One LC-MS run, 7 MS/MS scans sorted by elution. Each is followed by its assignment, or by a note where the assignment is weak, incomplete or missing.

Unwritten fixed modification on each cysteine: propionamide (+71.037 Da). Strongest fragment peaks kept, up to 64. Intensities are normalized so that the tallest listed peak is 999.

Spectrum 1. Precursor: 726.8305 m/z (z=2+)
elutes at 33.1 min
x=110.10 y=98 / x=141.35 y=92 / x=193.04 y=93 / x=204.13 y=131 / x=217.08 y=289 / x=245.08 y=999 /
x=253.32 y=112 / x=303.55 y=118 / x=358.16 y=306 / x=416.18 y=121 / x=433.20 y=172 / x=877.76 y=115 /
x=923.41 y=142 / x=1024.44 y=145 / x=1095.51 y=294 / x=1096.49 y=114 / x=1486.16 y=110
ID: DEIATM[+15.9949]ETINN[+0.9840]GK
Confidence in the match: probable, 85%
Next best: none found
Formula: C58H97N15O26S
Intensity explained: 71%
Identified fragments:
x=110.10 y=98 ? / x=141.35 y=92 ? / x=193.04 y=93 ? / x=204.13 y=131 y2 / x=217.08 y=289 a2 / x=245.08 y=999 b2 /
x=253.32 y=112 ? / x=303.55 y=118 ? / x=358.16 y=306 b3 / x=416.18 y=121 y4-NH3 / x=433.20 y=172 y4 / x=877.76 y=115 ? /
x=923.41 y=142 y8 / x=1024.44 y=145 ? / x=1095.51 y=294 y10 / x=1096.49 y=114 ? / x=1486.16 y=110 ?

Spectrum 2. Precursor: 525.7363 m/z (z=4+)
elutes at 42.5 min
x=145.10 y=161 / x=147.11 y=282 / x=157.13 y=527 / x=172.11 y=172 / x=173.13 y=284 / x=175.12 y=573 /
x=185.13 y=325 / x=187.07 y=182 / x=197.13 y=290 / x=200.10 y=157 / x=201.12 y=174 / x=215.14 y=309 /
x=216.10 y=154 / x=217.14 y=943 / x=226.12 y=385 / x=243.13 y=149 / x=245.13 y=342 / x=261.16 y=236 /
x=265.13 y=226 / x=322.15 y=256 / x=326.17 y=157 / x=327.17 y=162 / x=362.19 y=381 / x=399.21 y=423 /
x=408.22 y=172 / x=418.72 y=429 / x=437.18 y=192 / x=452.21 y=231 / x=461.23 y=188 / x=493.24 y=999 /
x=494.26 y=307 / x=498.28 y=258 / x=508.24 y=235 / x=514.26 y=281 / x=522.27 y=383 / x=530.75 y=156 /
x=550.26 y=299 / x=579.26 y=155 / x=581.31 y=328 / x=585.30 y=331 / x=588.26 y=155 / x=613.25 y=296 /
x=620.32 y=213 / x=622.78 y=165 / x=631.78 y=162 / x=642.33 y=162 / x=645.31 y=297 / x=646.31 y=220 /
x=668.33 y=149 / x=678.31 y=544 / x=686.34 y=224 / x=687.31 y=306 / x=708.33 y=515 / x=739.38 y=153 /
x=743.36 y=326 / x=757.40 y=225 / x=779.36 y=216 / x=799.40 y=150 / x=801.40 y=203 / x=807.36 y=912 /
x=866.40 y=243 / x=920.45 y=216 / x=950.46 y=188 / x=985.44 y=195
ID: EKEEDEPQFTSAGENFNK via the M+1 peak
Confidence in the match: probable, 90%
Next best: none found
Formula: C89H131N23O36
Intensity explained: 14%
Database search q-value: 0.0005
Identified fragments:
x=145.10 y=161 ? / x=147.11 y=282 y1 / x=157.13 y=527 ? / x=172.11 y=172 ? / x=173.13 y=284 ? / x=175.12 y=573 ? /
x=185.13 y=325 ? / x=187.07 y=182 ? / x=197.13 y=290 ? / x=200.10 y=157 ? / x=201.12 y=174 ? / x=215.14 y=309 ? /
x=216.10 y=154 ? / x=217.14 y=943 ? / x=226.12 y=385 ? / x=243.13 y=149 ? / x=245.13 y=342 ? / x=261.16 y=236 y2 /
x=265.13 y=226 ? / x=322.15 y=256 ? / x=326.17 y=157 ? / x=327.17 y=162 ? / x=362.19 y=381 ? / x=399.21 y=423 ? /
x=408.22 y=172 y3 / x=418.72 y=429 ? / x=437.18 y=192 ? / x=452.21 y=231 ? / x=461.23 y=188 ? / x=493.24 y=999 ? /
x=494.26 y=307 ? / x=498.28 y=258 ? / x=508.24 y=235 ? / x=514.26 y=281 ? / x=522.27 y=383 y4 / x=530.75 y=156 ? /
x=550.26 y=299 ? / x=579.26 y=155 ? / x=581.31 y=328 ? / x=585.30 y=331 ? / x=588.26 y=155 ? / x=613.25 y=296 b5-H2O /
x=620.32 y=213 ? / x=622.78 y=165 ? / x=631.78 y=162 ? / x=642.33 y=162 ? / x=645.31 y=297 ? / x=646.31 y=220 ? /
x=668.33 y=149 ? / x=678.31 y=544 ? / x=686.34 y=224 ? / x=687.31 y=306 ? / x=708.33 y=515 y6 / x=739.38 y=153 ? /
x=743.36 y=326 ? / x=757.40 y=225 ? / x=779.36 y=216 y7 / x=799.40 y=150 ? / x=801.40 y=203 ? / x=807.36 y=912 ? /
x=866.40 y=243 y8 / x=920.45 y=216 ? / x=950.46 y=188 ? / x=985.44 y=195 y17 2+

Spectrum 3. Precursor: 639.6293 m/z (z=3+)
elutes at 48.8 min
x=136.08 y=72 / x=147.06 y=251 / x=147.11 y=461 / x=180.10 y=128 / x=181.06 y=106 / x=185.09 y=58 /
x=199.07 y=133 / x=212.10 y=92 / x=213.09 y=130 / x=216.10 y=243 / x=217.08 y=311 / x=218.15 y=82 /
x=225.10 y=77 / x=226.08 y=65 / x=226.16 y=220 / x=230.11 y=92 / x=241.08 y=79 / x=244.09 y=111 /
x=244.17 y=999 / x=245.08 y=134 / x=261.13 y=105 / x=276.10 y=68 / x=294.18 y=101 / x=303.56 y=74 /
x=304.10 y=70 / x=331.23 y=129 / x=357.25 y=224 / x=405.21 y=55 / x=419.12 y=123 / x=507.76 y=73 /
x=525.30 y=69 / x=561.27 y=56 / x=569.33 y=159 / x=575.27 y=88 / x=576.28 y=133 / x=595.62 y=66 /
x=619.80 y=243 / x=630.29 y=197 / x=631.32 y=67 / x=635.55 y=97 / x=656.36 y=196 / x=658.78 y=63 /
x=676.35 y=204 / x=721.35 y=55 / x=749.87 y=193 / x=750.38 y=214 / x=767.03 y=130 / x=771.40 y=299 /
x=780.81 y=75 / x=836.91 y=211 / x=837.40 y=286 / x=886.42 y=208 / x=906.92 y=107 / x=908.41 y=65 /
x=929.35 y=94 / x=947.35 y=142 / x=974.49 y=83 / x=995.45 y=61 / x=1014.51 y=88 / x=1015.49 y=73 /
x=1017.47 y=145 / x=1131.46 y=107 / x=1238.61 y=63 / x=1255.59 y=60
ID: N[+0.9840]ECFLSHKDDSPDLPK
Confidence in the match: probable, 95%
Next best: none found
Formula: C82H125N21O30S
Intensity explained: 51%
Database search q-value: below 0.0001
Identified fragments:
x=136.08 y=72 ? / x=147.06 y=251 ? / x=147.11 y=461 y1 / x=180.10 y=128 ? / x=181.06 y=106 ? / x=185.09 y=58 int SP /
x=199.07 y=133 ? / x=212.10 y=92 ? / x=213.09 y=130 int PD / x=216.10 y=243 ? / x=217.08 y=311 a2 / x=218.15 y=82 ? /
x=225.10 y=77 int SH / x=226.08 y=65 ? / x=226.16 y=220 y2-H2O / x=230.11 y=92 ? / x=241.08 y=79 ? / x=244.09 y=111 ? /
x=244.17 y=999 y2 / x=245.08 y=134 b2 / x=261.13 y=105 ? / x=276.10 y=68 int EC-CO / x=294.18 y=101 ? / x=303.56 y=74 ? /
x=304.10 y=70 int EC / x=331.23 y=129 ? / x=357.25 y=224 y3 / x=405.21 y=55 ? / x=419.12 y=123 b3 / x=507.76 y=73 y9 2+ /
x=525.30 y=69 ? / x=561.27 y=56 ? / x=569.33 y=159 y5 / x=575.27 y=88 ? / x=576.28 y=133 y10 2+ / x=595.62 y=66 ? /
x=619.80 y=243 y11 2+ / x=630.29 y=197 ? / x=631.32 y=67 ? / x=635.55 y=97 ? / x=656.36 y=196 y6 / x=658.78 y=63 ? /
x=676.35 y=204 y12 2+ / x=721.35 y=55 ? / x=749.87 y=193 y13 2+ / x=750.38 y=214 ? / x=767.03 y=130 ? / x=771.40 y=299 ? /
x=780.81 y=75 b13 2+ / x=836.91 y=211 y14 2+ / x=837.40 y=286 ? / x=886.42 y=208 y8 / x=906.92 y=107 ? / x=908.41 y=65 ? /
x=929.35 y=94 ? / x=947.35 y=142 ? / x=974.49 y=83 ? / x=995.45 y=61 ? / x=1014.51 y=88 y9 / x=1015.49 y=73 ? /
x=1017.47 y=145 ? / x=1131.46 y=107 ? / x=1238.61 y=63 y11 / x=1255.59 y=60 ?

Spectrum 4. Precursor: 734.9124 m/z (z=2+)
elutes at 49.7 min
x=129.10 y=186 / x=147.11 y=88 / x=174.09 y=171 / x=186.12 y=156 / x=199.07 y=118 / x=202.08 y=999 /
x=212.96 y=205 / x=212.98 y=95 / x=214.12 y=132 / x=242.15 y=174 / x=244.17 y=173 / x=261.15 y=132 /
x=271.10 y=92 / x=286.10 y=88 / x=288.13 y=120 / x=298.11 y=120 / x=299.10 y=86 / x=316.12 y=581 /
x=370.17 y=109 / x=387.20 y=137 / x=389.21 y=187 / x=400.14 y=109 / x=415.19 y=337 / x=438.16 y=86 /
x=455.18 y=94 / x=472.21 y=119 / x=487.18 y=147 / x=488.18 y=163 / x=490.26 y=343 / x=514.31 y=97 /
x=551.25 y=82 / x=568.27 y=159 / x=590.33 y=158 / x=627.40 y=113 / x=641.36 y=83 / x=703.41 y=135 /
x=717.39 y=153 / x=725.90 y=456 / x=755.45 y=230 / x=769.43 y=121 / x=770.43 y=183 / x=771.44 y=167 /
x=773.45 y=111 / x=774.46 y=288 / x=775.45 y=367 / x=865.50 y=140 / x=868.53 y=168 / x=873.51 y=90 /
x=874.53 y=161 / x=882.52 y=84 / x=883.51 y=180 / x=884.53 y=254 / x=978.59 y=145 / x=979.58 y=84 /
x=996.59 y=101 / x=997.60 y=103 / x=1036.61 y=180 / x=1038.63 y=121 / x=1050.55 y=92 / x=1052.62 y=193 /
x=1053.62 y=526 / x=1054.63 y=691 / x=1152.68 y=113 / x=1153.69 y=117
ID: unknown

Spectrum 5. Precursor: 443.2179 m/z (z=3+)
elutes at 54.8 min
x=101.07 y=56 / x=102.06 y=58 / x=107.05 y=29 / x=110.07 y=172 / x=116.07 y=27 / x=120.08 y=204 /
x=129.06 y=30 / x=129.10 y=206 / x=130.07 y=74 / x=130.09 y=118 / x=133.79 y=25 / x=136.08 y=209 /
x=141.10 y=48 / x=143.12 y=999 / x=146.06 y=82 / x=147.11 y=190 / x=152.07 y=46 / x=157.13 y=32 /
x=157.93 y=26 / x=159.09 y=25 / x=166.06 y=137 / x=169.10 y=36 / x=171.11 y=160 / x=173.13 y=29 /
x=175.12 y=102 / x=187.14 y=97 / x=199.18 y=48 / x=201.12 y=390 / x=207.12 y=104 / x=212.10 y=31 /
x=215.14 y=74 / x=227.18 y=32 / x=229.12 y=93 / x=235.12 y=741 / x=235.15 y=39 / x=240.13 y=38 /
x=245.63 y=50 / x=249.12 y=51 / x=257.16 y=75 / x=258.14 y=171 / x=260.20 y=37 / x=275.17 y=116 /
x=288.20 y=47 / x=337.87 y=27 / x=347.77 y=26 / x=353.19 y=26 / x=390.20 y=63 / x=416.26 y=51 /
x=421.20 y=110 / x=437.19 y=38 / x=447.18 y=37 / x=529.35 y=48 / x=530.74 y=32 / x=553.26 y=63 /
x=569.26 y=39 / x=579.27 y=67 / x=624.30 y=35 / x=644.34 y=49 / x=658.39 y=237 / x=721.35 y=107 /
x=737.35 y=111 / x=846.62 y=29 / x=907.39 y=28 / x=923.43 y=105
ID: GLPHW[+15.9949]PAYDQK
Confidence in the match: uncertain, 55%
Next best: GLPHWP[+15.9949]AYDQK (outside chance, 15%)
The doubt is over which residue is modified.
Identified fragments (top candidate):
x=101.07 y=56 imm(Q) / x=102.06 y=58 ? / x=107.05 y=29 ? / x=110.07 y=172 imm(H) / x=116.07 y=27 ? / x=120.08 y=204 ? /
x=129.06 y=30 ? / x=129.10 y=206 y1-H2O / x=130.07 y=74 ? / x=130.09 y=118 y1-NH3 / x=133.79 y=25 ? / x=136.08 y=209 imm(Y) /
x=141.10 y=48 ? / x=143.12 y=999 a2 / x=146.06 y=82 ? / x=147.11 y=190 y1 / x=152.07 y=46 ? / x=157.13 y=32 ? /
x=157.93 y=26 ? / x=159.09 y=25 imm(W) / x=166.06 y=137 ? / x=169.10 y=36 ? / x=171.11 y=160 b2 / x=173.13 y=29 ? /
x=175.12 y=102 ? / x=187.14 y=97 ? / x=199.18 y=48 ? / x=201.12 y=390 ? / x=207.12 y=104 ? / x=212.10 y=31 ? /
x=215.14 y=74 ? / x=227.18 y=32 ? / x=229.12 y=93 ? / x=235.12 y=741 ? / x=235.15 y=39 ? / x=240.13 y=38 ? /
x=245.63 y=50 ? / x=249.12 y=51 ? / x=257.16 y=75 y2-H2O / x=258.14 y=171 y2-NH3 / x=260.20 y=37 ? / x=275.17 y=116 y2 /
x=288.20 y=47 ? / x=337.87 y=27 ? / x=347.77 y=26 ? / x=353.19 y=26 ? / x=390.20 y=63 y3 / x=416.26 y=51 ? /
x=421.20 y=110 ? / x=437.19 y=38 int PHW[+15.9949] / x=447.18 y=37 ? / x=529.35 y=48 ? / x=530.74 y=32 y8 2+ / x=553.26 y=63 y4 /
x=569.26 y=39 ? / x=579.27 y=67 y9 2+ / x=624.30 y=35 y5 / x=644.34 y=49 ? / x=658.39 y=237 ? / x=721.35 y=107 y6 /
x=737.35 y=111 ? / x=846.62 y=29 ? / x=907.39 y=28 ? / x=923.43 y=105 y7

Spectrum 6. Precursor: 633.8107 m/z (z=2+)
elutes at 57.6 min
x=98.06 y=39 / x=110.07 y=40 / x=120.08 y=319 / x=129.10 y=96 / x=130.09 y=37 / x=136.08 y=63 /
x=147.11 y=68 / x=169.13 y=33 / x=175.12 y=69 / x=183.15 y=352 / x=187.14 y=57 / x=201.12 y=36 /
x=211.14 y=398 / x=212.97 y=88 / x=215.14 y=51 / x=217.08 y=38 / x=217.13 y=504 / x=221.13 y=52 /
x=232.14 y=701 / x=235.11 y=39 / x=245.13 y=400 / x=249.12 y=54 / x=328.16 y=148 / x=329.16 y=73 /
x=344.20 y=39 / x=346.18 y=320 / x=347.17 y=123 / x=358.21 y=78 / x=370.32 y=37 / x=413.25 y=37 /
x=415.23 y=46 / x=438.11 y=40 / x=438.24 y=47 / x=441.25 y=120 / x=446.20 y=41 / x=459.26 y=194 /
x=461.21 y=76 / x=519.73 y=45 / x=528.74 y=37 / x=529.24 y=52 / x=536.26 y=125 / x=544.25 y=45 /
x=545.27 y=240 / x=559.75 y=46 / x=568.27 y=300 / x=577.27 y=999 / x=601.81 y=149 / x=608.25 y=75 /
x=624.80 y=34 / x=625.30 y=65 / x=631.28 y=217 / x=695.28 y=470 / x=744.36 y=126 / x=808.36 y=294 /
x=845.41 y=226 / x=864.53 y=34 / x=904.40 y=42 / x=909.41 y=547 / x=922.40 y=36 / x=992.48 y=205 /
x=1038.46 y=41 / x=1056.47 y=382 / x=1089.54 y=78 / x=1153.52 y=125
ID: IPFTLSM[+15.9949]NN[+0.9840]GR
Confidence in the match: probable, 85%
Next best: IPFTLSM[+15.9949]N[+0.9840]NGR (outside chance, 10%)
The doubt is over which residue is modified.
Formula: C54H87N15O18S
Intensity explained: 89%
Identified fragments (top candidate):
x=98.06 y=39 ? / x=110.07 y=40 ? / x=120.08 y=319 imm(F) / x=129.10 y=96 ? / x=130.09 y=37 ? / x=136.08 y=63 ? /
x=147.11 y=68 ? / x=169.13 y=33 ? / x=175.12 y=69 y1 / x=183.15 y=352 a2 / x=187.14 y=57 int TL-CO / x=201.12 y=36 int LS /
x=211.14 y=398 b2 / x=212.97 y=88 ? / x=215.14 y=51 int TL / x=217.08 y=38 ? / x=217.13 y=504 int PF-CO / x=221.13 y=52 int FT-CO /
x=232.14 y=701 y2 / x=235.11 y=39 ? / x=245.13 y=400 int PF / x=249.12 y=54 int FT / x=328.16 y=148 int PFT-H2O / x=329.16 y=73 y3-H2O /
x=344.20 y=39 ? / x=346.18 y=320 int PFT / x=347.17 y=123 y3 / x=358.21 y=78 b3 / x=370.32 y=37 ? / x=413.25 y=37 ? /
x=415.23 y=46 ? / x=438.11 y=40 ? / x=438.24 y=47 ? / x=441.25 y=120 b4-H2O / x=446.20 y=41 y8-H2O 2+ / x=459.26 y=194 b4 /
x=461.21 y=76 y4 / x=519.73 y=45 y9-H2O 2+ / x=528.74 y=37 y9 2+ / x=529.24 y=52 ? / x=536.26 y=125 ? / x=544.25 y=45 y5-CH4SO /
x=545.27 y=240 y10-CH4SO 2+ / x=559.75 y=46 ? / x=568.27 y=300 y10-H2O 2+ / x=577.27 y=999 y10 2+ / x=601.81 y=149 precursor-CH4SO 2+ / x=608.25 y=75 y5 /
x=624.80 y=34 precursor-H2O 2+ / x=625.30 y=65 precursor-NH3 2+ / x=631.28 y=217 y6-CH4SO / x=695.28 y=470 y6 / x=744.36 y=126 y7-CH4SO / x=808.36 y=294 y7 /
x=845.41 y=226 y8-CH4SO / x=864.53 y=34 ? / x=904.40 y=42 ? / x=909.41 y=547 y8 / x=922.40 y=36 ? / x=992.48 y=205 y9-CH4SO /
x=1038.46 y=41 y9-H2O / x=1056.47 y=382 y9 / x=1089.54 y=78 y10-CH4SO / x=1153.52 y=125 y10

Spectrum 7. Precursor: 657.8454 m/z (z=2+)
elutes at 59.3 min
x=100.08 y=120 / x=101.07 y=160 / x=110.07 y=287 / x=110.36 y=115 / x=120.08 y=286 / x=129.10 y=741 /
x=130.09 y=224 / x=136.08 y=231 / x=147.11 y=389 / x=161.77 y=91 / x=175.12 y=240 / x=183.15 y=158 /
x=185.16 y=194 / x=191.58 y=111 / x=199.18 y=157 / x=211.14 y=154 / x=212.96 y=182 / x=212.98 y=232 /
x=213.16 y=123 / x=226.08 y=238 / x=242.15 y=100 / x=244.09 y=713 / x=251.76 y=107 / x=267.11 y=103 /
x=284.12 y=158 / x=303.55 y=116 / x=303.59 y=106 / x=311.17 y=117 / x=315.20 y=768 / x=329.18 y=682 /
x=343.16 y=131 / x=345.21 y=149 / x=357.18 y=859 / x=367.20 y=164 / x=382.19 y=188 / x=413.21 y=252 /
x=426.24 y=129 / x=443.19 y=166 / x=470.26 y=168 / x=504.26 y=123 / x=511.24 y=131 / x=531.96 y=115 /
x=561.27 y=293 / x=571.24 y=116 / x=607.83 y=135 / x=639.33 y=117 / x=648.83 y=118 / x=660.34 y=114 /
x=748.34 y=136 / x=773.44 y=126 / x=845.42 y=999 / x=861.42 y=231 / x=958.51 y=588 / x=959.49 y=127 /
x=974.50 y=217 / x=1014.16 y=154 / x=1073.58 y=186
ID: [+27.9949]-TNILGQVGHGYK
Confidence in the match: probable, 90%
Next best: none found
Formula: C58H91N17O18
Intensity explained: 52%
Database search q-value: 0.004
Identified fragments:
x=100.08 y=120 ? / x=101.07 y=160 imm(Q) / x=110.07 y=287 imm(H) / x=110.36 y=115 ? / x=120.08 y=286 ? / x=129.10 y=741 y1-H2O /
x=130.09 y=224 y1-NH3 / x=136.08 y=231 imm(Y) / x=147.11 y=389 y1 / x=161.77 y=91 ? / x=175.12 y=240 ? / x=183.15 y=158 ? /
x=185.16 y=194 ? / x=191.58 y=111 ? / x=199.18 y=157 ? / x=211.14 y=154 ? / x=212.96 y=182 ? / x=212.98 y=232 ? /
x=213.16 y=123 ? / x=226.08 y=238 b2-H2O / x=242.15 y=100 ? / x=244.09 y=713 b2 / x=251.76 y=107 ? / x=267.11 y=103 ? /
x=284.12 y=158 ? / x=303.55 y=116 ? / x=303.59 y=106 ? / x=311.17 y=117 ? / x=315.20 y=768 ? / x=329.18 y=682 a3 /
x=343.16 y=131 ? / x=345.21 y=149 ? / x=357.18 y=859 b3 / x=367.20 y=164 y3 / x=382.19 y=188 ? / x=413.21 y=252 ? /
x=426.24 y=129 ? / x=443.19 y=166 ? / x=470.26 y=168 b4 / x=504.26 y=123 y4 / x=511.24 y=131 ? / x=531.96 y=115 ? /
x=561.27 y=293 y5 / x=571.24 y=116 ? / x=607.83 y=135 ? / x=639.33 y=117 ? / x=648.83 y=118 precursor-H2O 2+ / x=660.34 y=114 y6 /
x=748.34 y=136 ? / x=773.44 y=126 ? / x=845.42 y=999 y8 / x=861.42 y=231 ? / x=958.51 y=588 y9 / x=959.49 y=127 ? /
x=974.50 y=217 ? / x=1014.16 y=154 ? / x=1073.58 y=186 ?

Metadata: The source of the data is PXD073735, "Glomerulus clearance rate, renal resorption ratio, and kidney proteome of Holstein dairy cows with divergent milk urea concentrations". organism=Bos taurus. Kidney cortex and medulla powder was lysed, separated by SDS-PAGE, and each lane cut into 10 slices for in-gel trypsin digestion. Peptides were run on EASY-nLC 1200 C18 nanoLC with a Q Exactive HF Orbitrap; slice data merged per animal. Experimental condition: strain: German Holstein; material: kidney cortex and medulla; medium: total mixed ration, 15% crude protein. Proteolysis was carried out with trypsin. Instrument: Q Exactive HF.